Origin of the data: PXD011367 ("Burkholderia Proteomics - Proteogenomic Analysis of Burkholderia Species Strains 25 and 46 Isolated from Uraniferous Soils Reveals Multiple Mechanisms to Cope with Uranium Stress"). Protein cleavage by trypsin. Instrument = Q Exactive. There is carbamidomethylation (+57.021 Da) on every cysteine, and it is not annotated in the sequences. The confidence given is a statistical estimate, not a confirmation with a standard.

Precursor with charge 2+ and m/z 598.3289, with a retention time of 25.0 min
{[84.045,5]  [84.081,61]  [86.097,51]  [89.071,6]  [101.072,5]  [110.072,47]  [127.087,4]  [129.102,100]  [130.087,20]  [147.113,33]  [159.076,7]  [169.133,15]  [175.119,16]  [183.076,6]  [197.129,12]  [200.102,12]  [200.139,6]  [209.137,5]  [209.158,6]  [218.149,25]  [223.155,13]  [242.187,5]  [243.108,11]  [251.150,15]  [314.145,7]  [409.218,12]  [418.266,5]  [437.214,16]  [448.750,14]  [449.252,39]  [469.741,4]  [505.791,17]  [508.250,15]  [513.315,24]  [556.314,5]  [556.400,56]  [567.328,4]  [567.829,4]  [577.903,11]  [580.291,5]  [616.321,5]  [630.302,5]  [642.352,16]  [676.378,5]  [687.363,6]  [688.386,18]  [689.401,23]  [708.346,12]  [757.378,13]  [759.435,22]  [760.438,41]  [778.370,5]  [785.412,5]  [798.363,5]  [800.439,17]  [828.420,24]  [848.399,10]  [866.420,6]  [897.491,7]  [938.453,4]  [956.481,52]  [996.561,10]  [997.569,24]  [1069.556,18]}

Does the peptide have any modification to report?
None to report.

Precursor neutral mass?
1194.643 Da [(m/z − 1.00728) × 2].

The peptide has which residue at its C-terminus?
Lysine, K.

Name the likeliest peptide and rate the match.
ADLHAAQASLAK, probability 99%

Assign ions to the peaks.
imm(Q-NH3) (84.045), imm(K-NH3) (84.081), imm(L/I) (86.097), imm(Q) (101.072), imm(H) (110.072), y1-H2O (129.102), y1-NH3 (130.087), y1 (147.113), a2 (159.076), y2-H2O (200.139), y2 (218.149), a4 (409.218), y4 (418.266), b4 (437.214), y9++ (448.750), b5 (508.250), y8 (759.435)

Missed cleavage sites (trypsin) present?
Zero missed sites.

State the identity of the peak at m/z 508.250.
The ion b5 gives the peak at m/z 508.250; it corresponds to the first 5 residues (ADLHA), charge 1+.

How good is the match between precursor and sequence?
The calculated value is m/z 598.3251, and the resulting error is +6.3 ppm.